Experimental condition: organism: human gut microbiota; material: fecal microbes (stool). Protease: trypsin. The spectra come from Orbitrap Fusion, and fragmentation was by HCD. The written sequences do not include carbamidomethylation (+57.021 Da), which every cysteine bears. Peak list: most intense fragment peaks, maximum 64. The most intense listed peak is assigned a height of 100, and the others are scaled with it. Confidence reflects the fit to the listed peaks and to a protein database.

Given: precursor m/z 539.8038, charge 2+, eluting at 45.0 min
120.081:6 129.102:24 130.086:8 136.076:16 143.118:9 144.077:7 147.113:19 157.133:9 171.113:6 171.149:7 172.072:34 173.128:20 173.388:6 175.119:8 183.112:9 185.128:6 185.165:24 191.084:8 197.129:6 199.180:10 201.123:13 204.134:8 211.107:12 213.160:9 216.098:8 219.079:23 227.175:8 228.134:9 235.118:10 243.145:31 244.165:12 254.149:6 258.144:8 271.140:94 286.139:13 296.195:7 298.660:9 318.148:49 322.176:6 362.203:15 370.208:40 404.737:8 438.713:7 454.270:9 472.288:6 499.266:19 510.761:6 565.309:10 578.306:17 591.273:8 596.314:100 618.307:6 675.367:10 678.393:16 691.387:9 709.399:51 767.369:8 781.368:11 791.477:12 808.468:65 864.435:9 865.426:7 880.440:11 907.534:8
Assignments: 129.102 y1-H2O | 130.086 y1-NH3 | 143.118 internal AV-CO | 144.077 a2 | 147.113 y1 | 171.113 internal AV | 172.072 b2 | 185.165 internal VL-CO | 204.134 y2 | 213.160 internal VL | 216.098 internal GTG | 235.118 internal PH | 243.145 a3 | 271.140 b3 | 298.660 y6^2+ | 362.203 y4 | 370.208 b4 | 404.737 y8^2+ | 454.270 y9^2+ | 499.266 y5 | 578.306 y6-H2O | 596.314 y6 | 691.387 y7-H2O | 709.399 y7 | 808.468 y8 | 907.534 y9
Shortlist: {"[Carbamyl]-GAVVLPHGTGK": 0.90}
Formula: C47H79N15O14
Calculated monoisotopic mass: 1077.5931 Da
Backbone bonds with an ion: 8 of 10
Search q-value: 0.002
Measured neutral mass: 1077.593 Da